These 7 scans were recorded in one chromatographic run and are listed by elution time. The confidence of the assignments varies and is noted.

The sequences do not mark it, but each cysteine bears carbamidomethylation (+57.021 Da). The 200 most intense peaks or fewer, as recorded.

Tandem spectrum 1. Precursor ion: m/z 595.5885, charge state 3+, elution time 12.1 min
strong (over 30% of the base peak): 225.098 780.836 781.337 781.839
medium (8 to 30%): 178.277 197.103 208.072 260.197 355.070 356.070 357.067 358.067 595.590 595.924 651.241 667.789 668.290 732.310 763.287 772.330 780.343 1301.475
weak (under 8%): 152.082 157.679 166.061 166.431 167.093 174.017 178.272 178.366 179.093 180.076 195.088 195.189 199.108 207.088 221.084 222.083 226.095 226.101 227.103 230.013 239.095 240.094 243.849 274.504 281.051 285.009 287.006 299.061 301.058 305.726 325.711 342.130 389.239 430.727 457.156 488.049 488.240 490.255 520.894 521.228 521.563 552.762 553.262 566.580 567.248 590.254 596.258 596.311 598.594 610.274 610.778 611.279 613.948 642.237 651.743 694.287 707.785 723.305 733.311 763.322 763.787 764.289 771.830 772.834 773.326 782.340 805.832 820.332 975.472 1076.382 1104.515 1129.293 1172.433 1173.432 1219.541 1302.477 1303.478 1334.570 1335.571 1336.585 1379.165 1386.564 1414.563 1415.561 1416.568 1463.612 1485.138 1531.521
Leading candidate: SHPEN(+0.98)DEDREGEELK
Posterior probability: 99%
Protein's organism: Saccharomyces cerevisiae
Order not shown by the fragments: R9-E12, L14-K15
Annotation: 780.836 is y(13)^2+, 781.337 is y(13)^2+ M+1, 225.098 is b(2), 781.839 is y(13)^2+ M+2, 595.924 is precursor^3+ M+1, 595.590 is precursor^3+, 667.789 is y(11)^2+, 197.103 is a(2), 763.287 is b(13)^2+, 772.330 is y(13)-NH3^2+, 260.197 is y(2), 732.310 is y(12)^2+, 668.290 is y(11)^2+ M+1, 610.274 is y(10)^2+, 226.101 is b(2) M+1, 610.778 is y(10)^2+ M+1, 771.830 is y(13)-H2O^2+, 782.340 is y(13)^2+ M+3, 1334.570 is y(11), 1335.571 is y(11) M+1, 227.103 is PE internal, 596.258 is precursor^3+ M+2, 1463.612 is y(12), 566.580 is y(14)^3+, 430.727 is y(7)^2+, 457.156 is PEN(+0.98)D internal, 520.894 is y(13)^3+, 207.088 is b(2)-H2O, 723.305 is y(12)-H2O^2+, 488.240 is y(8)^2+, 342.130 is PEN(+0.98) internal, 199.108 is PE-CO internal, 611.279 is y(10)^2+ M+2, 772.834 is y(13)-NH3^2+ M+1, 763.787 is b(13)^2+ M+1, 1219.541 is y(10), 521.563 is y(13)^3+ M+2, 975.472 is y(8), 1104.515 is y(9), 521.228 is y(13)^3+ M+1, 389.239 is y(3), 552.762 is y(9)^2+, 1336.585 is y(11) M+2, 764.289 is b(13)^2+ M+2, 553.262 is y(9)^2+ M+1

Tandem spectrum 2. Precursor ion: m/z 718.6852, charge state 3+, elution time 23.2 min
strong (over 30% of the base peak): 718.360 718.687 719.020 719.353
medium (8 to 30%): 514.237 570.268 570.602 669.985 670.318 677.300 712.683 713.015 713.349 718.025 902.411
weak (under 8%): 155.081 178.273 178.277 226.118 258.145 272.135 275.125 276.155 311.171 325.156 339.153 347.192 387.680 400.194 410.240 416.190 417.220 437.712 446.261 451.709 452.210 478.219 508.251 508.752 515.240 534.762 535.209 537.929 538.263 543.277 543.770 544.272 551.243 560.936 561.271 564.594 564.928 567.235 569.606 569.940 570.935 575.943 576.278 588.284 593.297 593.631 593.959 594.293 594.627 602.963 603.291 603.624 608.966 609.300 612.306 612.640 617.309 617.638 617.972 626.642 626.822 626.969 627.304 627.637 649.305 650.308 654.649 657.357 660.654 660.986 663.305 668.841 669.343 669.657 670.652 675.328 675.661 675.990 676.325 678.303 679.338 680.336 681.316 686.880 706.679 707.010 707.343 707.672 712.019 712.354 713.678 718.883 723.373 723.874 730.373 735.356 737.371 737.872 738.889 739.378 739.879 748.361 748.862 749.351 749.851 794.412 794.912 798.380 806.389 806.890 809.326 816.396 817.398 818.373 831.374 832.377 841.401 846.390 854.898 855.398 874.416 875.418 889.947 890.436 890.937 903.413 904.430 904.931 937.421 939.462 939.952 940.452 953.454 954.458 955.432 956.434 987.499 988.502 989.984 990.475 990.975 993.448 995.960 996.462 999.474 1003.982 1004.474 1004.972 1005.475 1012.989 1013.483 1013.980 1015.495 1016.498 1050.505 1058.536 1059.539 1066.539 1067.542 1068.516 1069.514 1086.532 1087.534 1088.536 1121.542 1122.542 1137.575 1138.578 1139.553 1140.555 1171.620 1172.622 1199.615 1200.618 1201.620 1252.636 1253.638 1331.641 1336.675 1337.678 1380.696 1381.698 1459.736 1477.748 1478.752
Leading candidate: none found

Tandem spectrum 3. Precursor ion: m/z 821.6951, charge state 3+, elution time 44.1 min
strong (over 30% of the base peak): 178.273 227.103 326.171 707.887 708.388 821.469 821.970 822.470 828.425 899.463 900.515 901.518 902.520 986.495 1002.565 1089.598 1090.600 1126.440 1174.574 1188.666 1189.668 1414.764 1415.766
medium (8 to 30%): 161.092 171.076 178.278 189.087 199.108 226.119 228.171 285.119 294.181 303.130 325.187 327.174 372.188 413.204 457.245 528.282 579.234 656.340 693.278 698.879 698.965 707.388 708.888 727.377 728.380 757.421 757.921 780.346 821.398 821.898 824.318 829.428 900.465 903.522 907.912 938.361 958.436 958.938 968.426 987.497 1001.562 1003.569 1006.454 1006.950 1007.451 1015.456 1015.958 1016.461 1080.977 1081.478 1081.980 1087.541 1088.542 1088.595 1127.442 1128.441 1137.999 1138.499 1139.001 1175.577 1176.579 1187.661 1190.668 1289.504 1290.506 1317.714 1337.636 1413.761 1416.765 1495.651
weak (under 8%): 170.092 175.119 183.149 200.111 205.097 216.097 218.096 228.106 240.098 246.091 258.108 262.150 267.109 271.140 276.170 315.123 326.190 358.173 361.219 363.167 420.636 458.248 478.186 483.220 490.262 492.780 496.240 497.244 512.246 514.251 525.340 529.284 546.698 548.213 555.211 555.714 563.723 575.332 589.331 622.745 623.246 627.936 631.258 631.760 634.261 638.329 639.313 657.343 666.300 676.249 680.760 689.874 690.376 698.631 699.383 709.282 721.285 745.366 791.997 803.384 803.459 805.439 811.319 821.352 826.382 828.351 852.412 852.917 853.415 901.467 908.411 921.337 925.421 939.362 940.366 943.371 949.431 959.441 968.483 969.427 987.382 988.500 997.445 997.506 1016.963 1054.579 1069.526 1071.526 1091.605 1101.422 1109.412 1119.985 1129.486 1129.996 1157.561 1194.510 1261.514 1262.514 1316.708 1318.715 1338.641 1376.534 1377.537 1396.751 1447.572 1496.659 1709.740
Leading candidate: STNM(+15.99)NT(-18.01)YRCYSTSATAQAYFK
Posterior probability: 85%
Other possibilities: other (15%)
Protein's organism: Saccharomyces cerevisiae
Order not shown by the fragments: S1-T2, M4-C9, F20-K21
Annotation: 1174.574 is y(11), 828.425 is y(7), 1126.440 is b(9), 986.495 is y(9), 899.463 is y(8), 457.245 is y(3), 1175.577 is y(11) M+1, 727.377 is y(6), 294.181 is y(2), 528.282 is y(4), 1087.541 is y(10), 189.087 is b(2), 1127.442 is b(9) M+1, 829.428 is y(7) M+1, 1080.977 is y(18)^2+, 1289.504 is b(10), 303.130 is b(3), 1138.499 is y(19)^2+ M+1, 1137.999 is y(19)^2+, 987.497 is y(9) M+1, 656.340 is y(5), 171.076 is b(2)-H2O, 1081.478 is y(18)^2+ M+1, 1081.980 is y(18)^2+ M+2, 900.465 is y(8) M+1, 1088.542 is y(10) M+1, 161.092 is a(2), 728.380 is y(6) M+1, 1139.001 is y(19)^2+ M+2, 285.119 is b(3)-H2O, 1176.579 is y(11) M+2, 1337.636 is y(12), 372.188 is ATAQ internal, 1128.441 is b(9) M+2, 1290.506 is b(10) M+1, 529.284 is y(4) M+1, 563.723 is b(9)^2+, 271.140 is AQA internal, 1109.412 is b(9)-NH3, 968.483 is y(9)-H2O, 657.343 is y(5) M+1, 901.467 is y(8) M+2, 1261.514 is a(10), 1377.537 is b(11) M+1, 1129.486 is y(19)-NH3^2+, 1129.996 is y(19)-NH3^2+ M+1, 555.714 is b(9)-NH3^2+ M+1, 988.500 is y(9) M+2, 639.313 is y(5)-NH3, 363.167 is QAY internal, 1376.534 is b(11), 1338.641 is y(12) M+1, 1069.526 is y(10)-H2O, 555.211 is b(9)-NH3^2+, 1262.514 is a(10) M+1, 276.170 is y(2)-H2O, 458.248 is y(3) M+1

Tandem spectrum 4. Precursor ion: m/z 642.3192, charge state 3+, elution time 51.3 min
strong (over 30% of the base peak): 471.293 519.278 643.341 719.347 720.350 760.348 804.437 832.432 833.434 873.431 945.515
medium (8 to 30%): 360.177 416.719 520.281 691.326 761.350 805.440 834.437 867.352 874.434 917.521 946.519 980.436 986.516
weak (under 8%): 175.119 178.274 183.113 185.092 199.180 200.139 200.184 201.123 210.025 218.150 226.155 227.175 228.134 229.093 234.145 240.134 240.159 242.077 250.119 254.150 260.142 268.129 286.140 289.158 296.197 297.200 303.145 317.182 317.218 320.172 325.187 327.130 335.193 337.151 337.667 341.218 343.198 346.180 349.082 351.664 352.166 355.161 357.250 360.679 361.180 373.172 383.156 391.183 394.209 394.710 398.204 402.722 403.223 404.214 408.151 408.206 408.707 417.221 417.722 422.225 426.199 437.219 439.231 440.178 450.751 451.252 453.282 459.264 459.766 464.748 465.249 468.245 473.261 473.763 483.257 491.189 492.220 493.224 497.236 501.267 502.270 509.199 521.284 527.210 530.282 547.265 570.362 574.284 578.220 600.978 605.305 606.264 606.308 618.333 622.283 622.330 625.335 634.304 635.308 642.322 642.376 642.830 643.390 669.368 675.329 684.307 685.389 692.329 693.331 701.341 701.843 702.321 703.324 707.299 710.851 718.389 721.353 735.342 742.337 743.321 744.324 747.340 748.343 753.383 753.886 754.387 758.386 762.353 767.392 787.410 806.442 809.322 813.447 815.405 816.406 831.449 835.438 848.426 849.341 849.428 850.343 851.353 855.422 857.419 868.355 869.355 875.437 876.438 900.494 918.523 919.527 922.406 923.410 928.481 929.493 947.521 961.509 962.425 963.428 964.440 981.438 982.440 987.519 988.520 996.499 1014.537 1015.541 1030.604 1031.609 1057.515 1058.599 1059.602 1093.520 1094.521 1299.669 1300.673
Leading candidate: no peptide assigned

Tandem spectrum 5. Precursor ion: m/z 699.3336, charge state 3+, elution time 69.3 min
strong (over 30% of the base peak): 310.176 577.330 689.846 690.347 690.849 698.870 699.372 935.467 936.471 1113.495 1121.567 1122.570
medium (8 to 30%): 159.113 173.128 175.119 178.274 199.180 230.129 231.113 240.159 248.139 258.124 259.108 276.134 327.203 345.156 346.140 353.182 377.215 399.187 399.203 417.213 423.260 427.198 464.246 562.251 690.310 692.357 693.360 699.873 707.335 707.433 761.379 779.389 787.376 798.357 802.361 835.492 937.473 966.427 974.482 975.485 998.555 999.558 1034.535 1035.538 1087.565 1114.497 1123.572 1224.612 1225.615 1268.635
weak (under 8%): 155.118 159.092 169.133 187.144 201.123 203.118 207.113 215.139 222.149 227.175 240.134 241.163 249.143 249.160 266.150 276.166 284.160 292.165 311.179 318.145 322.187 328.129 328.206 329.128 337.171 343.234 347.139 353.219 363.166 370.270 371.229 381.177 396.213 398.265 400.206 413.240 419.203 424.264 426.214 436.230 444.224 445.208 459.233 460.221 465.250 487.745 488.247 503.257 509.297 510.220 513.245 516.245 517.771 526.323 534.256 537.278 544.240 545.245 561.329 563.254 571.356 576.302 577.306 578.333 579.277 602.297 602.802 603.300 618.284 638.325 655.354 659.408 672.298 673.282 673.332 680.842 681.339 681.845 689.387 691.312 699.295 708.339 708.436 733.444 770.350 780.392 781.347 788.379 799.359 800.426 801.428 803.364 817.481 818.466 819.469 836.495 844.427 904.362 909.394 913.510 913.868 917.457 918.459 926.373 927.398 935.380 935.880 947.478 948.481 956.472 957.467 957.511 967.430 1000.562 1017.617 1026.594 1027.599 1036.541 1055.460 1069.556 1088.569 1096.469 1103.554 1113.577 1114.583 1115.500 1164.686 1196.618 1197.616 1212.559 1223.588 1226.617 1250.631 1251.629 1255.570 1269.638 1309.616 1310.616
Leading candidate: CSVIAAANPVFGQYDVNRD
Posterior probability: 85%
Other possibilities: other (15%)
Protein's organism: Saccharomyces cerevisiae
Order not shown by the fragments: C1-I4, G12-Q13, V16-D19
Annotation: 1113.495 is y(9), 966.427 is y(8), 1114.497 is y(9) M+1, 787.376 is b(8), 781.347 is y(6), 618.284 is y(5), 967.430 is y(8) M+1, 503.257 is y(4), 602.297 is b(6), 1309.616 is y(11), 788.379 is b(8) M+1, 1115.500 is y(9) M+2, 329.128 is b(3)-H2O, 673.332 is b(7), 1212.559 is y(10), 770.350 is b(8)-NH3, 513.245 is b(5)-H2O, 1310.616 is y(11) M+1, 460.221 is b(4), 1096.469 is y(9)-NH3

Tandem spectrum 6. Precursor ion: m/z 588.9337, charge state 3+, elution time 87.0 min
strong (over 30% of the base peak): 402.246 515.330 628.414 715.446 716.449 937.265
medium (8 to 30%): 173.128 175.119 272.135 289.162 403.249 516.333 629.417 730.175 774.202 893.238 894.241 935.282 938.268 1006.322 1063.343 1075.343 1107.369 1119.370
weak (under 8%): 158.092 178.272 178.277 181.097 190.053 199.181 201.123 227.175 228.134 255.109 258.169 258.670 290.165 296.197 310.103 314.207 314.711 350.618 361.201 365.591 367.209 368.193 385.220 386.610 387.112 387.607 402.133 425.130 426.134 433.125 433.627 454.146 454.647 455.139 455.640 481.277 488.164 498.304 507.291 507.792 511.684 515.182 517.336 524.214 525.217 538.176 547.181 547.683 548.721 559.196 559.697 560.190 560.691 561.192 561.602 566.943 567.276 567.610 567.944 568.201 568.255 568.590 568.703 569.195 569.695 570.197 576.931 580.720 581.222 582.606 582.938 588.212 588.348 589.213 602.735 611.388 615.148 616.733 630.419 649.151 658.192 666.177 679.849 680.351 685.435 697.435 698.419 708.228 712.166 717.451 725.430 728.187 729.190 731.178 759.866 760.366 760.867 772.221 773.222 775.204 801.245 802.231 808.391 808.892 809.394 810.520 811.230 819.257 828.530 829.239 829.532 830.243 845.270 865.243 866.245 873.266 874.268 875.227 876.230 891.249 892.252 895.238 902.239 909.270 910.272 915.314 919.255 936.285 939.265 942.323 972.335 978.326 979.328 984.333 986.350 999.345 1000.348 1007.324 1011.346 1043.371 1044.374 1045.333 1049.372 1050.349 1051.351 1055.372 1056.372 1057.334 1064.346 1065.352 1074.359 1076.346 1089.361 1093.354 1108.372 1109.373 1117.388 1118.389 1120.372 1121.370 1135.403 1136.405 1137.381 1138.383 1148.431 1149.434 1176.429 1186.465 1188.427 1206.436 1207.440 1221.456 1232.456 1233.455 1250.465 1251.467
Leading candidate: M(+15.99)PCTEDYLSLILNR, carrying an aluminium ion in place of three protons (+23.958 Da) at an undetermined site
Posterior probability: 85%
Other possibilities: other (15%)
Protein's organism: Bos taurus
Annotation: 515.330 is y(4), 715.446 is y(6), 402.246 is y(3), 628.414 is y(5), 937.265 is b(7), 716.449 is y(6) M+1, 516.333 is y(4) M+1, 1119.370 is b(9)-H2O, 289.162 is y(2), 938.268 is b(7) M+1, 173.128 is LS-CO internal, 403.249 is y(3) M+1, 629.417 is y(5) M+1, 175.119 is y(1), 774.202 is b(6), 272.135 is y(2)-NH3, 828.530 is y(7), 1050.349 is b(8), 1120.372 is b(9)-H2O M+1, 199.181 is LI-CO internal, 873.266 is b(7)-CH4SO, 697.435 is y(6)-H2O, 385.220 is y(3)-NH3, 717.451 is y(6) M+2, 201.123 is LS internal, 258.169 is y(4)^2+, 387.112 is b(3)-H2O, 1250.465 is b(10), 498.304 is y(4)-NH3, 1137.381 is b(9), 1051.351 is b(8) M+1, 227.175 is LI internal, 909.270 is a(7), 939.265 is b(7) M+2, 829.532 is y(7) M+1, 1251.467 is b(10) M+1, 314.207 is LSL internal, 775.204 is b(6) M+1, 986.350 is b(8)-CH4SO, 919.255 is b(7)-H2O, 1121.370 is b(9)-H2O M+2, 517.336 is y(4) M+2, 874.268 is b(7)-CH4SO M+1, 1138.383 is b(9) M+1, 698.419 is y(6)-NH3, 630.419 is y(5) M+2, 488.164 is b(4)-H2O, 181.097 is b(2)-CH4SO, 1232.456 is b(10)-H2O, 228.134 is LN internal, 296.197 is LSL-H2O internal, 290.165 is y(2) M+1, 258.670 is y(4)^2+ M+1, 611.388 is y(5)-NH3, 1186.465 is b(10)-CH4SO, 1233.455 is b(10)-H2O M+1, 810.520 is y(7)-H2O, 910.272 is a(7) M+1, 158.092 is y(1)-NH3

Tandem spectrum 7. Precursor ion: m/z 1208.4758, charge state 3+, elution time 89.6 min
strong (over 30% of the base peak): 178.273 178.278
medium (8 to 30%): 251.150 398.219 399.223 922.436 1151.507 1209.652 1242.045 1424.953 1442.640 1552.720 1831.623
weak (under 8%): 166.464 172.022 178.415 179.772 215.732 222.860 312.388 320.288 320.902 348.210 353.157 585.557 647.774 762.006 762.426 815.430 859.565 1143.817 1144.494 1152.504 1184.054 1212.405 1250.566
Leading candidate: no peptide assigned

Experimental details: Sample origin: Saccharomyces cerevisiae. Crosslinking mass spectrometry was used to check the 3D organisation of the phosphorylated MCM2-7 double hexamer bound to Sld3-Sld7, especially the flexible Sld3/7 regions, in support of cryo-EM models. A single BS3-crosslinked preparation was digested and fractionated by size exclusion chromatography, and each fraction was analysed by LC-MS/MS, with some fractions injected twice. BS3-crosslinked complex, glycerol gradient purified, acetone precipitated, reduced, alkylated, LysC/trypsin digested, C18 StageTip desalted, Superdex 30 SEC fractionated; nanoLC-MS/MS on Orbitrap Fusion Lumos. Recorded for this sample: run type: fraction series; material: purified MCM2-7 double hexamer-Sld3/Sld7 protein complex; treatment: BS3 crosslinking; dose: 5 mM BS3; extract: tryptic peptides, size exclusion enriched crosslinked peptides; fraction: SEC fraction 10. The proteins underwent trypsin digestion. Spectrometer: Orbitrap Fusion Lumos.